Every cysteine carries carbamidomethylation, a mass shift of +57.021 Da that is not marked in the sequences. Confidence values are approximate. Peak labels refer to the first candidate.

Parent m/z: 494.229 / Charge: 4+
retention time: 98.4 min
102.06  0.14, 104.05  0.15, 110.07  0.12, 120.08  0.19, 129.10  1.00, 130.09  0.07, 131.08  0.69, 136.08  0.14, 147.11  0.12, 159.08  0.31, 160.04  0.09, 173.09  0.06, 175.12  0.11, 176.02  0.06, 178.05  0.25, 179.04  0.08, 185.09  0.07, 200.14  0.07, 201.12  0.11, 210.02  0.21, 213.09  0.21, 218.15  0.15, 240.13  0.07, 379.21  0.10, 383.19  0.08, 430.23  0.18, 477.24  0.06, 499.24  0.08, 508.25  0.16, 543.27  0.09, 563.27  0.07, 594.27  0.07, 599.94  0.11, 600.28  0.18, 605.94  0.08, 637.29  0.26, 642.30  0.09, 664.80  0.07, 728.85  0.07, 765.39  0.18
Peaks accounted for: 102.06 (imm E), 104.05 (imm M), 120.08 (imm F), 131.08 (a2), 159.08 (b2), 173.09 (int AT), 175.12 (y1), 379.21 (y3), 383.19 (y6²⁺), 499.24 (y8²⁺), 508.25 (y4), 600.28 (y10²⁺), 605.94 (y15³⁺), 637.29 (y5), 664.80 (y11²⁺), 728.85 (y12²⁺), 765.39 (y6)
Peptide call: SAETEKEMATMKEEFGR, 99%
Modified residues: none | Chemical formula: C81H132N22O31S2 | Calculated monoisotopic mass: 1972.8870 Da | Share of listed intensity explained: 46% | Bond coverage: 10 of 16 | Order not shown by the fragments: S1-A2, E3-E5, M8-A9, T10-M11, F15-G16

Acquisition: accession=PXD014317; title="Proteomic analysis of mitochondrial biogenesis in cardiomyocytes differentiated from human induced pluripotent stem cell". Species listed for the study: Homo sapiens and Mus musculus. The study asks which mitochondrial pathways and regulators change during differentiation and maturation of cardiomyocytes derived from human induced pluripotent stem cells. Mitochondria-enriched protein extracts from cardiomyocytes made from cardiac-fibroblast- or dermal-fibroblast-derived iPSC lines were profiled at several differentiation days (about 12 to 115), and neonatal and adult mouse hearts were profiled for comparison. Recorded for this sample: material: iPSC-derived cardiomyocytes; time: day 13 of differentiation; extract: mitochondria-enriched protein extract. The peptides come from proteins digested with trypsin. Note that the instrument was Q Exactive.